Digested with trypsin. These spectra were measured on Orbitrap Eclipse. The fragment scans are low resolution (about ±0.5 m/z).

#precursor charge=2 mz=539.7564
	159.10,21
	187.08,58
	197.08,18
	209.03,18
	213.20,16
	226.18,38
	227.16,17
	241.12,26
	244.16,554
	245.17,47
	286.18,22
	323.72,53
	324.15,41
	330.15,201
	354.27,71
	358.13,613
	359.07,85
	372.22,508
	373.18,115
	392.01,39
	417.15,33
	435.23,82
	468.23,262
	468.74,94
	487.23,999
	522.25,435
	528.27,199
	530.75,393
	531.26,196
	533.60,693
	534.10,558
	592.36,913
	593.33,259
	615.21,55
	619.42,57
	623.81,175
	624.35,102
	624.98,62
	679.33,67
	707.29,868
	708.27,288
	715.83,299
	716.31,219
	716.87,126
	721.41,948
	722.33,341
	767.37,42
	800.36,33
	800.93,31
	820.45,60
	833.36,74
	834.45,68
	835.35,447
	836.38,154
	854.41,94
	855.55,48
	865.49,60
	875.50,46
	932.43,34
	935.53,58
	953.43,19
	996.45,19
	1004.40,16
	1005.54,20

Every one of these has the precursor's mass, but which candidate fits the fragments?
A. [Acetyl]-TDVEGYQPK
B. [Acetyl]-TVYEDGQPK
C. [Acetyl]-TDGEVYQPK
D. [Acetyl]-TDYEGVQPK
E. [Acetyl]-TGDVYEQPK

Answer: A, [Acetyl]-TDVEGYQPK. b and y ions matched: 12 for A, 8 for B, 8 for C, 9 for D and 7 for E.

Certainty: confident, 99%
Peak assignments: 487.23 b4 | 721.41 y6 | 592.36 y5 | 707.29 b6 | 358.13 b3 | 244.16 y2 | 372.22 y3 | 835.35 b7 | 530.75 parent-18^2 | 722.33 y6+i | 708.27 b6+i | 468.23 y8^2 | 593.33 y5+i | 330.15 a3 | 836.38 b7+i | 373.18 y3+i | 359.07 b3+i | 354.27 y3-18 | 679.33 a6 | 820.45 y7 | 935.53 y8 | 226.18 y2-18 | 932.43 b8 | 241.12 b2-18